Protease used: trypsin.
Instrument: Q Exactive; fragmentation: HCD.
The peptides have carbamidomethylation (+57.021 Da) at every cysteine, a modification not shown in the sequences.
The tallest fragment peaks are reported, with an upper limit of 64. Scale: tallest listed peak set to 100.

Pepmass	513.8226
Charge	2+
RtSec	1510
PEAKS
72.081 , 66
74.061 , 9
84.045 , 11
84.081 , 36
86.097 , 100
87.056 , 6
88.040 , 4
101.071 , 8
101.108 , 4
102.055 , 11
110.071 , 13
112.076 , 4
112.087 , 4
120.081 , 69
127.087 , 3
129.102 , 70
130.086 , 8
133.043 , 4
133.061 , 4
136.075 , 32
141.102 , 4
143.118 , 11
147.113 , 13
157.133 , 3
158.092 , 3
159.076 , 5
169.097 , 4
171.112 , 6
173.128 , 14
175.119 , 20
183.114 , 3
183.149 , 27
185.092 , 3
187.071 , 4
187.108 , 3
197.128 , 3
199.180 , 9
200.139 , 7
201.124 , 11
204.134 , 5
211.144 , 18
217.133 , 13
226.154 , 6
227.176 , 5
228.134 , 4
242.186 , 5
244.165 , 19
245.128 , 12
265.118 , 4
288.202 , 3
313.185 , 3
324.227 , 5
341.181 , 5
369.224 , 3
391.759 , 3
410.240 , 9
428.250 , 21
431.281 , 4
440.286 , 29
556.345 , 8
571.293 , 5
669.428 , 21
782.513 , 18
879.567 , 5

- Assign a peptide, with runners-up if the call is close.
  * FPLLKPSPK | 99%

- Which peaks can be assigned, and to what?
  147.11: y1+ | 244.17: y2+ | 428.25: y4+ | 556.35: y5+ | 669.43: y6+ | 782.51: y7+ | 391.76: y7++ | 879.57: y8+ | 440.29: y8++ | 245.13: b2+ | 129.10: y1-H2O+ | 130.09: y1-NH3+ | 226.15: y2-H2O+ | 313.19: y3-H2O+ | 410.24: y4-H2O+ | 431.28: y8-H2O++ | 217.13: a2+ | 183.15: int(PL-CO) | 185.09: int(PS) | 199.18: int(LL-CO) | 211.14: int(PL) | 227.18: int(LL) | 242.19: int(LK) | 324.23: int(PLL) | 84.08: immonium K-NH3 | 86.10: immonium L/I | 101.11: immonium K | 120.08: immonium F

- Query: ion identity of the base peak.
  m/z 86.097 is due to immonium L/I, that is, the immonium ion of leucine or isoleucine.

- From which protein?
  Isoleucine--tRNA ligase, mitochondrial (IARS2, Q9NSE4), residues 273 to 281.

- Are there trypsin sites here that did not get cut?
  Missed cleavages: none.